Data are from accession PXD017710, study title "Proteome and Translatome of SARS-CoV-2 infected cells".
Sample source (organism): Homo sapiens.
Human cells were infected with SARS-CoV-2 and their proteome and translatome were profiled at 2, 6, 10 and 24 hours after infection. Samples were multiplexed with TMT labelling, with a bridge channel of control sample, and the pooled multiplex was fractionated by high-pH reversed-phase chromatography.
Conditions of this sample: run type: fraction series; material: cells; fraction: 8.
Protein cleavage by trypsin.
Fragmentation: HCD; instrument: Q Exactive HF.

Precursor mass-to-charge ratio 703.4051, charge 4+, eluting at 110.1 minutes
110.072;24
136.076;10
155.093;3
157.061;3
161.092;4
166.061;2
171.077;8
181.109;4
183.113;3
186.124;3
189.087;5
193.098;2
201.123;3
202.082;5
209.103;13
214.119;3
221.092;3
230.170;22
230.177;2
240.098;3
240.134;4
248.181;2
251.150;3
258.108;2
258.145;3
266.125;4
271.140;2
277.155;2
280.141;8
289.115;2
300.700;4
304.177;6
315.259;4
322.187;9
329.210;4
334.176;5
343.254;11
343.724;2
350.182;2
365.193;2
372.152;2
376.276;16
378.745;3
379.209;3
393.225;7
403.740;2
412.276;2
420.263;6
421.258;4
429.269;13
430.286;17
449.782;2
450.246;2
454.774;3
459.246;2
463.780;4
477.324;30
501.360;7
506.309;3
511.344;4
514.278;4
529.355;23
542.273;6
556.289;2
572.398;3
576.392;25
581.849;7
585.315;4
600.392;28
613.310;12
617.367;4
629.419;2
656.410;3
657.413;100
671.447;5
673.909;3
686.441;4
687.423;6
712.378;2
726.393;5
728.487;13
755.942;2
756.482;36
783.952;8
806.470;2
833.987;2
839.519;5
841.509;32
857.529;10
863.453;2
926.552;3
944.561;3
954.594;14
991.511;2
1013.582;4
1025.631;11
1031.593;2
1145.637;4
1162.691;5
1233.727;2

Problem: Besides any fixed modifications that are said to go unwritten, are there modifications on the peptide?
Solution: Yes. Modification entry: a TMT 6/10/11-plex tag on the N-terminus and a TMT 6/10/11-plex tag on K23.

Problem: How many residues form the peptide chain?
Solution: The peptide has 23 residues.

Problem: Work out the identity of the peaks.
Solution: 376.28 [y1], 477.32 [y2], 576.39 [y3], 841.51 [y5], 421.26 [y5^2], 954.59 [y6], 1025.63 [y7], 1162.69 [y8], 581.85 [y8^2], 1233.73 [y9], 617.37 [y9^2], 673.91 [y10^2], 783.95 [y12^2], 343.25 [b1], 430.29 [b2], 529.36 [b3], 600.39 [b4], 657.41 [b5], 756.48 [b6], 857.53 [b7], 944.56 [b8], 1031.59 [b9], 1145.64 [b10], 686.44 [y4-18], 687.42 [y4-17], 343.72 [y4-18^2], 412.28 [b2-18], 511.34 [b3-18], 839.52 [b7-18], 926.55 [b8-18], 1013.58 [b9-18], 315.26 [a1], 501.36 [a3], 572.40 [a4], 629.42 [a5], 728.49 [a6], 161.09 [int(TS-28)], 171.08 [int(TS-18)], 181.11 [int(AH-28)], 183.11 [int(VT-18)], 186.12 [int(NV-28)], 189.09 [int(TS)], 193.10 [int(GY-28)], 201.12 [int(VT)], 202.08 [int(SN)], 209.10 [int(AH)], 214.12 [int(NV)], 221.09 [int(GY)], 240.13 [int(SVA-18)], 251.15 [int(IH)], 258.15 [int(SVA)], 266.13 [int(HQ)], 271.14 [int(NVG)], 277.16 [int(YL)], 280.14 [int(AHA)], 289.12 [int(SSN)], 322.19 [int(LAH)], 334.18 [int(GYL)], 365.19 [int(HQV)], 379.21 [int(IHQ)], 393.23 [int(LAHA)], 450.25 [int(AIHQ)], 459.25 [int(HAIH)], 110.07 [immonium H], 136.08 [immonium Y], 230.17 [intact tag]

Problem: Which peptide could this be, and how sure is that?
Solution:
- (tmt)-ISVAGVTSSNVGYLAHAIHQVTK(tmt): high

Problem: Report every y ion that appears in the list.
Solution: y1, y2, y3, y5, y6, y7, y8, y9, y10 and y12.

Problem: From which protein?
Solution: Aspartate aminotransferase, mitochondrial (GOT2, P00505), residues 408 to 430.

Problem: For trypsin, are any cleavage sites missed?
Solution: No missed cleavages.

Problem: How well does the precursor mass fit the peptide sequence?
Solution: The theoretical value, m/z 703.4037, yields a relative error of +2.0 ppm.